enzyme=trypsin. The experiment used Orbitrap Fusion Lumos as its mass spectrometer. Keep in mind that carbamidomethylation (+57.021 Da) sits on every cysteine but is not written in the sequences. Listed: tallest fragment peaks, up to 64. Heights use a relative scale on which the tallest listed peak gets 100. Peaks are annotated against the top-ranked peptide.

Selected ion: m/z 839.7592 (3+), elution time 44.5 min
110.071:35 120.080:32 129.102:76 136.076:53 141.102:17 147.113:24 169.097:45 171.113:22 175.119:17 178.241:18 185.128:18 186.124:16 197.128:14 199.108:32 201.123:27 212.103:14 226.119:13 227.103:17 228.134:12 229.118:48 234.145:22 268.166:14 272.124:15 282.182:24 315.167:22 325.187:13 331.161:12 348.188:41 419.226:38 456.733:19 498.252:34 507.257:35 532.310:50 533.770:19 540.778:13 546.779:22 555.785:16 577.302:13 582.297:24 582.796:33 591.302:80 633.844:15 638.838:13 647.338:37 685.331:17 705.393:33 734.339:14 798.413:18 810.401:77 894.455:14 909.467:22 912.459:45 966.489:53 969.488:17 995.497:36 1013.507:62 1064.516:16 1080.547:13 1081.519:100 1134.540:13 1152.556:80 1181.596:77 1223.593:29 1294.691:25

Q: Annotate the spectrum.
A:
| m/z | ion |
|---|---|
| 110.071 | H immonium |
| 120.080 | F immonium |
| 129.102 | y(1)-H2O |
| 136.076 | Y immonium |
| 141.102 | int(PA-CO) |
| 147.113 | y(1) |
| 169.097 | int(PA) |
| 171.113 | a(2) |
| 185.128 | int(AL) |
| 199.108 | b(2) |
| 201.123 | int(DL-CO) |
| 228.134 | int(LN) |
| 229.118 | int(DL) |
| 234.145 | y(2) |
| 272.124 | int(N[Deamidated]GV) |
| 282.182 | int(PAL) |
| 315.167 | y(6)-H2O++ |
| 331.161 | y(3)-NH3 |
| 348.188 | y(3) |
| 419.226 | y(4) |
| 456.733 | b(8)++ |
| 498.252 | b(9)-H2O++ |
| 507.257 | b(9)++ |
| 532.310 | y(5) |
| 546.779 | b(10)-H2O++ |
| 555.785 | b(10)++ |
| 582.297 | b(11)-H2O++ |
| 582.796 | b(11)-H2O++ isotope |
| 591.302 | b(11)++ |
| 638.838 | b(12)-H2O++ |
| 647.338 | y(6) |
| 685.331 | b(6) |
| 798.413 | b(7) |
| 810.401 | y(7) |
| 894.455 | b(8)-H2O |
| 909.467 | y(8) |
| 912.459 | b(8) |
| 966.489 | y(9) |
| 995.497 | b(9)-H2O |
| 1013.507 | b(9) |
| 1081.519 | y(10) |
| 1134.540 | y(11)-H2O |
| 1152.556 | y(11) |
| 1181.596 | b(11) |
| 1223.593 | y(12) |
| 1294.691 | b(12) |

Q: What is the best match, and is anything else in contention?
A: TPTTFHLNTPALAAN[Deamidated]GVYDLANSK, probability 99%